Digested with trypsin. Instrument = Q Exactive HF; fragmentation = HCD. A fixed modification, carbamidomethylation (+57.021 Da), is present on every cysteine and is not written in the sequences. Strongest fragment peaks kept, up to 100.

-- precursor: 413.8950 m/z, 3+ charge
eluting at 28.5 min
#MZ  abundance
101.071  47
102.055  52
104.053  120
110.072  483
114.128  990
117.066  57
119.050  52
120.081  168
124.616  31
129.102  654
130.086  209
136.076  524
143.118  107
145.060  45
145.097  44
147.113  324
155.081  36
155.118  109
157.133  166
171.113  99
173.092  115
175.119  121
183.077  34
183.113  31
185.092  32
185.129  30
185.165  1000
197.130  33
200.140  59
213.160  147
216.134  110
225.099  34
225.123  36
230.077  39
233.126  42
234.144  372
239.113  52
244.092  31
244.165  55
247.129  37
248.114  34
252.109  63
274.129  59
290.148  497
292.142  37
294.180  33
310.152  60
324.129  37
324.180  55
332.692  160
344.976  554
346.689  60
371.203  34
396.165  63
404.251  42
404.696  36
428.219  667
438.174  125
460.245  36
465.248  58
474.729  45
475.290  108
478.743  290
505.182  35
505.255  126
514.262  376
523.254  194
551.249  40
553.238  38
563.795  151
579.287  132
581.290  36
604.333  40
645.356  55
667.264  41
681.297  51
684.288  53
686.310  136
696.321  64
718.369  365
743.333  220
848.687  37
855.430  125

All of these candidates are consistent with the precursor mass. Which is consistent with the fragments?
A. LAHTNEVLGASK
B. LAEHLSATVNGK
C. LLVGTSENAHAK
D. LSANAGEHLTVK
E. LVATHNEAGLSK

E

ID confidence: firm
Identified fragments: 102.055 = immonium E; 110.072 = immonium H; 129.102 = y1-H2O; 130.086 = y1-NH3; 143.118 = internal VA-CO; 145.097 = internal AT-CO; 147.113 = y1; 155.081 = internal AT-H2O; 171.113 = internal VA; 173.092 = internal AT; 185.165 = a2; 213.160 = b2; 216.134 = y2-H2O; 234.144 = y2; 239.113 = internal TH; 244.092 = internal NE; 252.109 = internal HN; 292.142 = internal ATH-H2O; 310.152 = internal ATH; 404.251 = y4; 428.219 = y8 2+; 475.290 = y5; 478.743 = y9 2+; 505.255 = y10-H2O 2+; 514.262 = y10 2+; 563.795 = y11 2+; 604.333 = y6; 718.369 = y7; 855.430 = y8